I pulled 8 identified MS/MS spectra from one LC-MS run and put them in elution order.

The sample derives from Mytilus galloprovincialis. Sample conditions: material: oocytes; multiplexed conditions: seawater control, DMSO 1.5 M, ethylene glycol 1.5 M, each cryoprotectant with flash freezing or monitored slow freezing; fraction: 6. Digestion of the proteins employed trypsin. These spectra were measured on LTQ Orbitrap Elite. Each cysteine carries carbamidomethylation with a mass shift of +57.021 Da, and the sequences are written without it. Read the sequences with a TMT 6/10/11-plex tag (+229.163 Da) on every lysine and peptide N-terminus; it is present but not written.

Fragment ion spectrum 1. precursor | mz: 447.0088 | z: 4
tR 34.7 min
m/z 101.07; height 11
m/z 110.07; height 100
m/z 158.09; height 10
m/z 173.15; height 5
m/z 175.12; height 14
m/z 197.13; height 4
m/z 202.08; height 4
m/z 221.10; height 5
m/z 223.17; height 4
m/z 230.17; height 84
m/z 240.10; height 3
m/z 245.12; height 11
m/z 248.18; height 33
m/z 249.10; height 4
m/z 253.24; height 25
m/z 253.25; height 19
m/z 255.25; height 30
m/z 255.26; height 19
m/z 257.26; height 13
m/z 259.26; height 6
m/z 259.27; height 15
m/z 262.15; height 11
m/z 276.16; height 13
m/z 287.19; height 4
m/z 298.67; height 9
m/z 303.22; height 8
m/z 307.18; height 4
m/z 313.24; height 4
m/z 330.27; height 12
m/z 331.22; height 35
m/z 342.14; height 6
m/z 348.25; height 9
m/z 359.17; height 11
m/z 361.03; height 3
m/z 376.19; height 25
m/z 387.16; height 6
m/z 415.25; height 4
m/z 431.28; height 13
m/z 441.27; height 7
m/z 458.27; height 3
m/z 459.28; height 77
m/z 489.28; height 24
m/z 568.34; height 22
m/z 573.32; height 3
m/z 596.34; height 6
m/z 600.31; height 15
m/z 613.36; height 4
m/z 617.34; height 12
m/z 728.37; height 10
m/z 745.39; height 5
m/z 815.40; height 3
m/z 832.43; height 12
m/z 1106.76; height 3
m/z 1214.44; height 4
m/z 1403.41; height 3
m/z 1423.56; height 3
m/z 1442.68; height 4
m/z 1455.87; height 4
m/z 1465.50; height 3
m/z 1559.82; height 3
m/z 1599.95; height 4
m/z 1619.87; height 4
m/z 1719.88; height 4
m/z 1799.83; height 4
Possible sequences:
1. TQHKSQQINSR 0.99
Formula: C69[13C]8H131N23[15N]2O23
Mass error: +0.1 ppm
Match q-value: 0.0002
Order not shown by the fragments: none
Identified fragments: 175.12 is y_1, 262.15 is y_2, 376.19 is y_3, 489.28 is y_4, 617.34 is y_5, 745.39 is y_6, 832.43 is y_7, 331.22 is b_1, 459.28 is b_2, 596.34 is b_3, 298.67 is b_3++, 158.09 is y_1-NH3, 245.12 is y_2-NH3, 359.17 is y_3-NH3, 600.31 is y_5-NH3, 728.37 is y_6-NH3, 815.40 is y_7-NH3, 441.27 is b_2-H2O, 303.22 is a_1, 431.28 is a_2, 568.34 is a_3, 202.08 is NS internal, 101.07 is imm Q, 110.07 is imm H, 230.17 is tag ion

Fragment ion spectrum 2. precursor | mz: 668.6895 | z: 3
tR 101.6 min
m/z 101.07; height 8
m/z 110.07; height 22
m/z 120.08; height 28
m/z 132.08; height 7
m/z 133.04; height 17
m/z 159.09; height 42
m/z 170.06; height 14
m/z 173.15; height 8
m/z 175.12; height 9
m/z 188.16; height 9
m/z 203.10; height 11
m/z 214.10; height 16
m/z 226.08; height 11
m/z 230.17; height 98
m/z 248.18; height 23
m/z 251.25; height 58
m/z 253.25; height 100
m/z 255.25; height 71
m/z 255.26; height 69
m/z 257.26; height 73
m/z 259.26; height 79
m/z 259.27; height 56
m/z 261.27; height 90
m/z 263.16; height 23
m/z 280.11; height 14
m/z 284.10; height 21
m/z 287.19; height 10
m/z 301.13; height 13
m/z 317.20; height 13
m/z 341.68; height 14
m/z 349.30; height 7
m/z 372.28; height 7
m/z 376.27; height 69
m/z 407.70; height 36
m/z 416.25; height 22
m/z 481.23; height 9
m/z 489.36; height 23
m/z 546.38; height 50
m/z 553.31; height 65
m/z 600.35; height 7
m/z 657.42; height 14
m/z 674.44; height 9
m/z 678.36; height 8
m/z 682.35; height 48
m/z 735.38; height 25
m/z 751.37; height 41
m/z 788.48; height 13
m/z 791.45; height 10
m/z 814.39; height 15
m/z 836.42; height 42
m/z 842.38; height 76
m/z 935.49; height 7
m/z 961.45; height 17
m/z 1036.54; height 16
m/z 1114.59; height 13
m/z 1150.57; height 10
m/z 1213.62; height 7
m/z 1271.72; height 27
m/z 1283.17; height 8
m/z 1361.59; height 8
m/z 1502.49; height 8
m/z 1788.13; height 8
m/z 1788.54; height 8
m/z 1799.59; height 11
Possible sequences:
1. WHECFVQNQGLK 0.99
Formula: C85[13C]8H140N22[15N]2O23S
Mass error: +0.7 ppm
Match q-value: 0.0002
Order not shown by the fragments: F5-Q7
Identified fragments: 376.27 is y_1, 489.36 is y_2, 546.38 is y_3, 674.44 is y_4, 788.48 is y_5, 416.25 is b_1, 553.31 is b_2, 682.35 is b_3, 341.68 is b_3++, 842.38 is b_4, 657.42 is y_4-NH3, 814.39 is a_4, 101.07 is imm Q, 110.07 is imm H, 120.08 is imm F, 133.04 is imm C(cam), 159.09 is imm W, 230.17 is tag ion

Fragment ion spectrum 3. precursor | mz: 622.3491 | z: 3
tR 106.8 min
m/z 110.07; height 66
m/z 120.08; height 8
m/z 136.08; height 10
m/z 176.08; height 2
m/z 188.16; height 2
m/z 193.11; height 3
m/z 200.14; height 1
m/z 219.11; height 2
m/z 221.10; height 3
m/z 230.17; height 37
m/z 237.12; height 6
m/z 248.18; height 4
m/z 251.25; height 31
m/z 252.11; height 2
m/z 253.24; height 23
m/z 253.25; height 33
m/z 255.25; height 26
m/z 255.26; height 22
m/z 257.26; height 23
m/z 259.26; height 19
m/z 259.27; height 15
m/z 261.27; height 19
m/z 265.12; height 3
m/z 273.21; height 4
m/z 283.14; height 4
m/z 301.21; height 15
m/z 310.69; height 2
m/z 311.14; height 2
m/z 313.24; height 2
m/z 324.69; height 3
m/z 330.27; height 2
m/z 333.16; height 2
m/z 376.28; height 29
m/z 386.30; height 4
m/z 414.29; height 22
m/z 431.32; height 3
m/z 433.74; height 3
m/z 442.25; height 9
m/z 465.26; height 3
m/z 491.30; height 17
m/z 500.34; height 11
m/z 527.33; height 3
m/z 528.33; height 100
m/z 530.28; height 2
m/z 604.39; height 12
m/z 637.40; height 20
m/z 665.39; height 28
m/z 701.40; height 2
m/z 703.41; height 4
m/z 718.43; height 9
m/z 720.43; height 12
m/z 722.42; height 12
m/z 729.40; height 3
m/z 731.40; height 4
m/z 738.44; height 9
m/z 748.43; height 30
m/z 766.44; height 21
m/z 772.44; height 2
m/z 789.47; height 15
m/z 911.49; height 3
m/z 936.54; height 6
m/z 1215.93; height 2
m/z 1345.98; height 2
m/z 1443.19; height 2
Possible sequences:
1. ALNHTYFANLDK 0.99
Formula: C80[13C]8H135N19[15N]2O23
Mass error: +0.3 ppm
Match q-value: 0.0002
Order not shown by the fragments: none
Identified fragments: 376.28 is y_1, 491.30 is y_2, 604.39 is y_3, 718.43 is y_4, 789.47 is y_5, 936.54 is y_6, 301.21 is b_1, 414.29 is b_2, 528.33 is b_3, 665.39 is b_4, 766.44 is b_5, 465.26 is b_6++, 701.40 is y_4-NH3, 772.44 is y_5-NH3, 324.69 is b_4-NH3++, 748.43 is b_5-H2O, 911.49 is b_6-H2O, 530.28 is b_7-NH3++, 273.21 is a_1, 386.30 is a_2, 500.34 is a_3, 637.40 is a_4, 738.44 is a_5, 219.11 is FA internal, 237.12 is TY-CO internal, 252.11 is NH internal, 265.12 is TY internal, 283.14 is YF-CO internal, 311.14 is YF internal, 333.16 is FAN internal, 110.07 is imm H, 120.08 is imm F, 136.08 is imm Y, 230.17 is tag ion

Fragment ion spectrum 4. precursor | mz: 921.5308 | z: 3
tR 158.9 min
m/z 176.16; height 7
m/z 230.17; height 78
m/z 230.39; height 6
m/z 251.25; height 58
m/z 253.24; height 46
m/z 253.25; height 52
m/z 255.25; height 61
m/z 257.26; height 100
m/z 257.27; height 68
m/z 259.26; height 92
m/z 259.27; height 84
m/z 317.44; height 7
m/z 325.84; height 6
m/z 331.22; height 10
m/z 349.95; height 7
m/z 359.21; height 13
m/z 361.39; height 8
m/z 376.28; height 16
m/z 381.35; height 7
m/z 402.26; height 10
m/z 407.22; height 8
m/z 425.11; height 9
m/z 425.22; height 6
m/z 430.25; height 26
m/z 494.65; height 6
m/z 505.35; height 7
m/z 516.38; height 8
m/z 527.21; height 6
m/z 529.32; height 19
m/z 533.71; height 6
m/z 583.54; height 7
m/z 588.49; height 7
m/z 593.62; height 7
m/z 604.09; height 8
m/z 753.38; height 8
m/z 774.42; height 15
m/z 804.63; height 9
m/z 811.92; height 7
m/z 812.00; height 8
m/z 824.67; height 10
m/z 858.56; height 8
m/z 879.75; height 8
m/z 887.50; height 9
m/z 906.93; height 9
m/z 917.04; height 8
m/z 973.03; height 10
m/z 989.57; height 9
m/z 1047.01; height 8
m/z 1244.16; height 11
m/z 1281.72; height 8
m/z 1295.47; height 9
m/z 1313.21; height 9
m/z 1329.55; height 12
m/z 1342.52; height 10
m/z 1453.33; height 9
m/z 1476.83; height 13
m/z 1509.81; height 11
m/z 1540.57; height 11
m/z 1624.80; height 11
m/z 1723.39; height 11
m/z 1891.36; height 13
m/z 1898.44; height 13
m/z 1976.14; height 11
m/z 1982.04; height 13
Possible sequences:
1. EAVTSGLETGKEIGELLSNK 0.90
Formula: C112[13C]12H211N26[15N]3O40
Mass error: +0.9 ppm
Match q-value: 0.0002
Order not shown by the fragments: T4-G6, E8-N19
Identified fragments: 376.28 is y_1, 359.21 is b_1, 430.25 is b_2, 529.32 is b_3, 774.42 is b_6, 887.50 is b_7, 331.22 is a_1, 230.17 is tag ion

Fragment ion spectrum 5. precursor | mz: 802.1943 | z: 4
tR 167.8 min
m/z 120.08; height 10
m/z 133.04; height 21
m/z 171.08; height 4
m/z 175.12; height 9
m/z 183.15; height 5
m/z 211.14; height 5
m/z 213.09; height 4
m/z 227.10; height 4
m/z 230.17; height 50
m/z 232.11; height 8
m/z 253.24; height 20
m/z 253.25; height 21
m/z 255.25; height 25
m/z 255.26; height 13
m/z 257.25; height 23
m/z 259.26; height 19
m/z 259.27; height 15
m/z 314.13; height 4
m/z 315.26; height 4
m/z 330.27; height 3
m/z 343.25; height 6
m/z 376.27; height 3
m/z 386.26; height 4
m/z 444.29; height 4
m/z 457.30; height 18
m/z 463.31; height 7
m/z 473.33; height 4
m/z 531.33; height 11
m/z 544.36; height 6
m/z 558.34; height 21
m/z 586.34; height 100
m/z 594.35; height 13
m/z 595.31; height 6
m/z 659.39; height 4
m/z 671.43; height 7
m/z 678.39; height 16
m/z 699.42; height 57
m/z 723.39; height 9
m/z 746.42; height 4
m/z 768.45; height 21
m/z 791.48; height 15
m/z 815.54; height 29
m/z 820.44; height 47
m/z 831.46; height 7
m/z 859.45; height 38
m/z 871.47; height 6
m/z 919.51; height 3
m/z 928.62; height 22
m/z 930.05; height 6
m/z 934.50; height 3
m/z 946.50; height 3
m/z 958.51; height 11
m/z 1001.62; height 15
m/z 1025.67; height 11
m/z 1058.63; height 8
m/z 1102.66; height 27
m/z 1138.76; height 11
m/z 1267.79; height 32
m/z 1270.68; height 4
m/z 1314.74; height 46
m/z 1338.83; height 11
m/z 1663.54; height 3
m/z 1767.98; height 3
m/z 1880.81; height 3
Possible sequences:
1. LNEICVSTSDSVKPDTPLLFSGLVR 0.99
Formula: C136[13C]8H239N33[15N]2O44S
Mass error: +0.3 ppm
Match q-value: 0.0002
Order not shown by the fragments: V6-K13, P14-D15, P17-L18, G22-V24
Identified fragments: 175.12 is y_1, 444.29 is y_4, 531.33 is y_5, 678.39 is y_6, 791.48 is y_7, 1001.62 is y_9, 1102.66 is y_10, 1314.74 is y_12, 343.25 is b_1, 457.30 is b_2, 586.34 is b_3, 699.42 is b_4, 859.45 is b_5, 946.50 is b_13++, 315.26 is a_1, 558.34 is a_3, 671.43 is a_4, 831.46 is a_5, 183.15 is PL-CO internal, 211.14 is PL internal, 213.09 is PD internal, 314.13 is PDT internal, 544.36 is SVK internal, 659.39 is DSVK internal, 120.08 is imm F, 133.04 is imm C(cam), 230.17 is tag ion
Further peaks fit a co-eluting peptide: KIDLPIEAFVPEMSK, charge 3, m/z 802.14; its peaks: 376.27 is y_1, 463.31 is y_2, 594.35 is y_3, 723.39 is y_4, 815.54 is b_3, 820.44 is y_5, 919.51 is y_6, 928.62 is b_4, 1025.67 is b_5, 1138.76 is b_6, 1338.83 is b_8

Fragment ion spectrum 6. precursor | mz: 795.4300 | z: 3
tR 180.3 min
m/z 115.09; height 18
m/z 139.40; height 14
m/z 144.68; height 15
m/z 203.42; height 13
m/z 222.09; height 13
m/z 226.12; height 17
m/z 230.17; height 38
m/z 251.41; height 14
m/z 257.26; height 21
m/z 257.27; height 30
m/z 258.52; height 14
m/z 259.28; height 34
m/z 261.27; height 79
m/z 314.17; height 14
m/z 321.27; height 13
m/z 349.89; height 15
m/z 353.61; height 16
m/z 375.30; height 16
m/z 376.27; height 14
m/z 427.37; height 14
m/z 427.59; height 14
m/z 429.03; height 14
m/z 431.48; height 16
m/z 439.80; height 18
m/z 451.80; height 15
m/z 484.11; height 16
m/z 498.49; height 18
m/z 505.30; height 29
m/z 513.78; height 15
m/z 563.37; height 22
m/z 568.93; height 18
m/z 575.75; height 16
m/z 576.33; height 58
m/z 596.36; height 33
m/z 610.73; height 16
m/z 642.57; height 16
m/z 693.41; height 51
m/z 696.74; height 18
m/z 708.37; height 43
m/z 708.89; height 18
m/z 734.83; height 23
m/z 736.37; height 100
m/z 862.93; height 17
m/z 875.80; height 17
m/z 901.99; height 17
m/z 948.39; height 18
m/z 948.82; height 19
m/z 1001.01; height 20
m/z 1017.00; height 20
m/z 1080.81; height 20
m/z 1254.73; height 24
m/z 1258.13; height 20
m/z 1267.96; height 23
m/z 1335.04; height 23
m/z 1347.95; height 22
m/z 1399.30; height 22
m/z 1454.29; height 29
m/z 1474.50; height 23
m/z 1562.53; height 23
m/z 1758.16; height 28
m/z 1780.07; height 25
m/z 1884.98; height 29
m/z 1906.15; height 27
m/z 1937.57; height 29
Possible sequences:
1. FGAACPQLELDFLPGYK 0.90
Formula: C106[13C]8H172N22[15N]2O29S
Mass error: +1.3 ppm
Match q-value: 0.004
Order not shown by the fragments: F1-A3, P6-L13, G15-Y16
Identified fragments: 376.27 is y_1, 596.36 is y_3, 693.41 is y_4, 505.30 is b_3, 576.33 is b_4, 736.37 is b_5, 708.37 is a_5, 230.17 is tag ion

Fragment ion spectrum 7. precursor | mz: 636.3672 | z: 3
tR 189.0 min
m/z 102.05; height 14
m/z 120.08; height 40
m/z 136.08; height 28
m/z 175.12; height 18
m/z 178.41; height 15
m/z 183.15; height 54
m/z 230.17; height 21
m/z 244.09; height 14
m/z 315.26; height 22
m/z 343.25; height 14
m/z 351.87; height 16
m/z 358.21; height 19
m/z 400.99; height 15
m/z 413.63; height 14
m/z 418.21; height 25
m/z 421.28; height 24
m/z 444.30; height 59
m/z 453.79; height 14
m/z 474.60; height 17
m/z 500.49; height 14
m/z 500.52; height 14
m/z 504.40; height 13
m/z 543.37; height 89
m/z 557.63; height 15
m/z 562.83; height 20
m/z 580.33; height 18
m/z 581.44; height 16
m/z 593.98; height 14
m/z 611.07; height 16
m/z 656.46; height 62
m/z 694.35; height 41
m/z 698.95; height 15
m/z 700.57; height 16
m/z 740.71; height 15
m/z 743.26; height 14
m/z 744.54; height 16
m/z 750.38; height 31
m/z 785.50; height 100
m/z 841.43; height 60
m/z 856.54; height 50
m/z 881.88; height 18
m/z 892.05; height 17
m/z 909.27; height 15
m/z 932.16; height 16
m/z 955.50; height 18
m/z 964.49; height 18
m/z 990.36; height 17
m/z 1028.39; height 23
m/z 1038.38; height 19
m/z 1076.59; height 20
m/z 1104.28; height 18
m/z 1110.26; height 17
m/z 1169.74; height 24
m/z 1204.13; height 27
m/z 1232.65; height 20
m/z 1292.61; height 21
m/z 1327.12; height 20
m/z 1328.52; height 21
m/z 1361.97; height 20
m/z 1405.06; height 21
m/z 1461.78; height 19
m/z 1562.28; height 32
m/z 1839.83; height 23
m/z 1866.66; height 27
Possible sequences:
1. ITVLEAPIFYIGEGR 0.99
Formula: C87[13C]4H144N19[15N]O24
Mass error: +1.6 ppm
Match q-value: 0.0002
Order not shown by the fragments: P7-I8, Y10-I11, G12-G14
Identified fragments: 175.12 is y_1, 418.21 is y_4, 694.35 is y_6, 841.43 is y_7, 343.25 is b_1, 444.30 is b_2, 543.37 is b_3, 656.46 is b_4, 785.50 is b_5, 856.54 is b_6, 315.26 is a_1, 244.09 is GEG internal, 358.21 is PIF internal, 102.05 is imm E, 120.08 is imm F, 136.08 is imm Y, 230.17 is tag ion

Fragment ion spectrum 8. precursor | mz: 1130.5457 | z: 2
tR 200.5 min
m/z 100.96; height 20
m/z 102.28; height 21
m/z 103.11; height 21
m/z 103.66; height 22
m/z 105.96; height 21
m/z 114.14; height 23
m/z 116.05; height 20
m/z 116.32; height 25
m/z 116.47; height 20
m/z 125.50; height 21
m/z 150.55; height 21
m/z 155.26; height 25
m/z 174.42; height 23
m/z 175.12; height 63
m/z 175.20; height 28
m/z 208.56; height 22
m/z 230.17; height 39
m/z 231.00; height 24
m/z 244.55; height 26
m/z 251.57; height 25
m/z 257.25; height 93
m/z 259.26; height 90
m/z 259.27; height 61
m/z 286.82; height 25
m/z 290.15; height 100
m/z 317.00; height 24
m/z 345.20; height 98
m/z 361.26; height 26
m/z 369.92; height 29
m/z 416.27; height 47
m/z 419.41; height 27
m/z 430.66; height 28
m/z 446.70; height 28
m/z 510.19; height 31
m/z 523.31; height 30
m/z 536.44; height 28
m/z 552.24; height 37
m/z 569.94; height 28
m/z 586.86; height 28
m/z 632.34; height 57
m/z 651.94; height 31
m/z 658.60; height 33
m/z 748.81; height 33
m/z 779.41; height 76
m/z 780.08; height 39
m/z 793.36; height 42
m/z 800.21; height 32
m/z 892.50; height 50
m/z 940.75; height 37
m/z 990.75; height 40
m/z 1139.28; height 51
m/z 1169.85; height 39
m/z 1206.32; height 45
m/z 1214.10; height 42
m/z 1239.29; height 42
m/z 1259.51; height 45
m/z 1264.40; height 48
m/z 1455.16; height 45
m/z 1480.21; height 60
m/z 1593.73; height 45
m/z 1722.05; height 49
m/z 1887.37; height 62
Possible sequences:
1. DVSTFLVWTSMPDFDDR 0.90
Formula: C99[13C]4H151N22[15N]O32S
Mass error: +2.1 ppm
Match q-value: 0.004
Order not shown by the fragments: V2-T4, V7-D13, F14-D15
Identified fragments: 175.12 is y_1, 290.15 is y_2, 552.24 is y_4, 345.20 is b_1, 632.34 is b_4, 779.41 is b_5, 892.50 is b_6, 416.27 is a_2, 230.17 is tag ion